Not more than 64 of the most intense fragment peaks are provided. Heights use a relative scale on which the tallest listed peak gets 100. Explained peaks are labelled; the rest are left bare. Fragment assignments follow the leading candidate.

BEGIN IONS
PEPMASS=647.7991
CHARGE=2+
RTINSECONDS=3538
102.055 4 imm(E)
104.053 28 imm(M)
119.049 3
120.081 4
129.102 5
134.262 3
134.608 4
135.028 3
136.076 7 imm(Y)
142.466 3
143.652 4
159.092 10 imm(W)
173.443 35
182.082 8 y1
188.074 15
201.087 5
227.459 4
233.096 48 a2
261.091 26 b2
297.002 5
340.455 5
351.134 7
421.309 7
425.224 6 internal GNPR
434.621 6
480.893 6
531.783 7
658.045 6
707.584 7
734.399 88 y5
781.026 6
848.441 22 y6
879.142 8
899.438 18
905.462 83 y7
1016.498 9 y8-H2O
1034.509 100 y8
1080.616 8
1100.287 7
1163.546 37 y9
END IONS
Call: MEEGNPRLWY - secure
Modified residues: none | Chemical formula: C58H83N15O17S | Theoretical neutral mass: 1293.5812 Da | Cleavages seen: 6 of 9 | Observed mass: 1293.584 Da | Stretches of unproven order: P6-W9

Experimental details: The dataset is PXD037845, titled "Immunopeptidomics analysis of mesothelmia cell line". This sample is of Homo sapiens origin. Cryomilled cells lysed in IGEPAL buffer; HLA-I complexes captured with W6/32 antibody, eluted with 10% acetic acid, RP-HPLC fractionated into 48 fractions concatenated to 10; nanoLC C18 Orbitrap Fusion DDA, HCD, no enzyme. Data were acquired on peptides that had not been treated with a protease. The instrument used was Orbitrap Fusion.